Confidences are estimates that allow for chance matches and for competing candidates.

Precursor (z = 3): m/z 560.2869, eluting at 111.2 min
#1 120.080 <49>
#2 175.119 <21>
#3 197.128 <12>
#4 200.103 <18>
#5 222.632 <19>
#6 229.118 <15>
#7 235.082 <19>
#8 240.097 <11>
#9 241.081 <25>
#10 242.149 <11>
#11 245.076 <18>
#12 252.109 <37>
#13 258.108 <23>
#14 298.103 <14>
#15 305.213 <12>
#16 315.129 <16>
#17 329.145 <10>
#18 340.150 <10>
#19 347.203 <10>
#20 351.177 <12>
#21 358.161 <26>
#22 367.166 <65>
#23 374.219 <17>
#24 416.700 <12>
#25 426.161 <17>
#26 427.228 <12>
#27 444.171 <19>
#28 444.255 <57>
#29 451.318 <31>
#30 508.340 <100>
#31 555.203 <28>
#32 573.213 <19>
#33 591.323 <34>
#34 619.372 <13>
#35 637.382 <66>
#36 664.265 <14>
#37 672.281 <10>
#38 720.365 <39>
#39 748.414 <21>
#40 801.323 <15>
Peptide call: EDAQEVELQEGK(+304.21), 0.99
Elemental formula: C64[13C]7H116N16[15N]2O28; Error: +0.4 ppm; Bond coverage: 8 of 11; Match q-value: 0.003; From protein: A-kinase anchor protein 12 (AKAP12, Q02952); Measured neutral mass: 1677.839 Da
Fragment matches:
b2+: 245.08
b3-H2O+: 298.10
whole tag: 305.21
internal DAQ: 315.13
internal AQE: 329.15
internal EVE-H2O: 340.15
internal EVE: 358.16
y4-H2O++: 374.22
b4-H2O+: 426.16
b4+: 444.17
y1+: 451.32
y2+: 508.34
b5-H2O+: 555.20
b5+: 573.21
y3-H2O+: 619.37
y3+: 637.38
b6+: 672.28
y4-NH3+: 748.41
b7+: 801.32

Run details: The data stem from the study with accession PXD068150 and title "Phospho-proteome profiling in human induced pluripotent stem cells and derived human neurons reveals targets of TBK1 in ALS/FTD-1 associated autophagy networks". Origin (species): Homo sapiens. Recorded for this sample: method: TMTpro 18-plex, Orbitrap HCD MS2. Digested with trypsin. Fragmentation was carried out by HCD.